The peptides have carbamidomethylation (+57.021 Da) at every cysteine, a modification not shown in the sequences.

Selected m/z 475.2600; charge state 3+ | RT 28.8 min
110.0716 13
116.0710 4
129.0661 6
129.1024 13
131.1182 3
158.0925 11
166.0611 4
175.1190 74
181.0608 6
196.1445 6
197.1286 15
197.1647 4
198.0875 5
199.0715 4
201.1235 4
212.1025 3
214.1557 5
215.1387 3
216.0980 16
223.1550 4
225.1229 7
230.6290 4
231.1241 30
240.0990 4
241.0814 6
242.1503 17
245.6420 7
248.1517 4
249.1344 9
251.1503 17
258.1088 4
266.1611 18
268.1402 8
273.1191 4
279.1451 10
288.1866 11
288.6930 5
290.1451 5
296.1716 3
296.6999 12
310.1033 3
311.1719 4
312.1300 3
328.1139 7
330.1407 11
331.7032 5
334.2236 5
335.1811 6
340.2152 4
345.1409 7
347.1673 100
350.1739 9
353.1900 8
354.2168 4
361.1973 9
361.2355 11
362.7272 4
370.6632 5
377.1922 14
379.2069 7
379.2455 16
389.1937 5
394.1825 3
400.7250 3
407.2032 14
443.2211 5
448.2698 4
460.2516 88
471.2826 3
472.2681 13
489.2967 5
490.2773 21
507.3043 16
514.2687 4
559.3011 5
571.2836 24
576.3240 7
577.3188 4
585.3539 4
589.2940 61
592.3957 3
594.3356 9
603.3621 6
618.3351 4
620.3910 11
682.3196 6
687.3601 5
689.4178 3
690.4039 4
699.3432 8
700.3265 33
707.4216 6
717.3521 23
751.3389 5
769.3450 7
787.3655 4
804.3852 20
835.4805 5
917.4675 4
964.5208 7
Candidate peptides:
* KHLQISQEIGDR | 99%
PTMs: none
Theoretical neutral mass: 1422.7579 Da
Precursor error: +0.2 ppm
Share of listed intensity explained: 69%
Protein's organism: Homo sapiens
Order taken from the database: K1-H2
Assignments:
| m/z | ion |
|---|---|
| 175.12 | y1 +R |
| 290.15 | y2 +D |
| 347.17 | y3 +G |
| 460.25 | y4 +I |
| 230.63 | y4^2 |
| 589.29 | y5 +E |
| 717.35 | y6 +Q |
| 804.39 | y7 +S |
| 917.47 | y8 +I |
| 266.16 | b2 +KH |
| 379.25 | b3 +L |
| 507.30 | b4 +Q |
| 620.39 | b5 +I |
| 707.42 | b6 +S |
| 354.22 | b6^2 |
| 835.48 | b7 +Q |
| 964.52 | b8 +E |
| 158.09 | y1-NH3 |
| 273.12 | y2-NH3 |
| 330.14 | y3-NH3 |
| 443.22 | y4-NH3 |
| 571.28 | y5-H2O |
| 699.34 | y6-H2O |
| 700.33 | y6-NH3 |
| 350.17 | y6-H2O^2 |
| 787.37 | y7-NH3 |
| 394.18 | y7-NH3^2 |
| 248.15 | b2-H2O |
| 249.13 | b2-NH3 |
| 361.24 | b3-H2O |
| 489.30 | b4-H2O |
| 490.28 | b4-NH3 |
| 245.64 | b4-NH3^2 |
| 603.36 | b5-NH3 |
| 559.30 | b10-NH3^2 |
| 592.40 | a5 |
| 198.09 | internal SQ-H2O |
| 201.12 | internal IS |
| 214.16 | internal LQ-CO |
| 216.10 | internal SQ |
| 223.16 | internal HL-CO |
| 240.10 | internal QE-H2O |
| 242.15 | internal LQ |
| 251.15 | internal HL |
| 258.11 | internal QE |
| 345.14 | internal SQE |
| 379.21 | internal HLQ |
| 110.07 | immonium H |

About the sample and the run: The sample comes from Homo sapiens. Enzyme: trypsin. These are HCD spectra.